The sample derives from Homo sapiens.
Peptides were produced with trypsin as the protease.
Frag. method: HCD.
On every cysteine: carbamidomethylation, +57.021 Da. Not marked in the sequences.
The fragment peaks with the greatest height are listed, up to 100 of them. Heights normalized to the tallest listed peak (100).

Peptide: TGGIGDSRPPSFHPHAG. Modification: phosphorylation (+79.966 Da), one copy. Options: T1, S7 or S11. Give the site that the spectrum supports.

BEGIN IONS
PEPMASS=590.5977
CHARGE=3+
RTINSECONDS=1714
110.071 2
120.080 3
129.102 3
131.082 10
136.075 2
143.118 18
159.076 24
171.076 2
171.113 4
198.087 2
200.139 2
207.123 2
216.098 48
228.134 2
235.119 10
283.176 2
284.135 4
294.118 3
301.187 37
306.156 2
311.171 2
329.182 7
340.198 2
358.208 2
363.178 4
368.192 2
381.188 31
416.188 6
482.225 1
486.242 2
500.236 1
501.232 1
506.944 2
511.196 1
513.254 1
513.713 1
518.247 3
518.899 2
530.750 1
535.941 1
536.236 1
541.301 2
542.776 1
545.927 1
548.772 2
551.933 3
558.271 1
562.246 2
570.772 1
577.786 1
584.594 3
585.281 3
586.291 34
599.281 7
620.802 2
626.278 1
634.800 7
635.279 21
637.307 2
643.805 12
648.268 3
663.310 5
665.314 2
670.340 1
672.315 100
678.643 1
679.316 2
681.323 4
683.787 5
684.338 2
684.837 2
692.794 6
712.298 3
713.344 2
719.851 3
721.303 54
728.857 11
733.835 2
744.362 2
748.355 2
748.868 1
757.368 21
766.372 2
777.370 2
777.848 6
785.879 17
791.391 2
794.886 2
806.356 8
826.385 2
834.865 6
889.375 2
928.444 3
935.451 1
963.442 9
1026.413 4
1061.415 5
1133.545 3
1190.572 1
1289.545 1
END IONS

Evidence: y9^2 at 513.713, b8 at 744.362 and y9 at 1026.413. Fits S11. Does not fit S7. Compatible with b2 at 159.076, b3 at 216.098 and y13^2 at 721.303: S11. Not compatible: T1. S11 is the site: TGGIGDSRPPS(ph)FHPHAG.

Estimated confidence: 99%
Fragment annotation: 110.071 H immonium; 120.080 F immonium; 131.082 a2; 143.118 internal-GI-CO; 159.076 b2; 171.113 internal-GI; 198.087 b3-H2O; 207.123 internal-HP-CO; 216.098 b3; 228.134 internal-GGI; 235.119 internal-HP; 284.135 y3; 301.187 a4; 306.156 internal-PHA; 311.171 b4-H2O; 329.182 b4; 363.178 y4-H2O; 368.192 b5-H2O; 381.188 y4; 416.188 internal-GDSR; 501.232 b6; 513.713 y9^2; 518.247 y5; 518.899 y14^3; 542.776 y10-H3PO4^2; 577.786 b12-H3PO4^2; 584.594 p-H2O^3; 586.291 y11-H3PO4^2; 626.278 y11-H2O^2; 635.279 y11^2; 643.805 y12-H3PO4^2; 665.314 y6; 672.315 y13-H3PO4^2; 683.787 y12-H2O^2; 692.794 y12^2; 712.298 y13-H2O^2; 721.303 y13^2; 728.857 y14-H3PO4^2; 744.362 b8; 757.368 y15-H3PO4^2; 777.848 y14^2; 785.879 y16-H3PO4^2; 806.356 y15^2; 834.865 y16^2; 928.444 y9-H3PO4; 1026.413 y9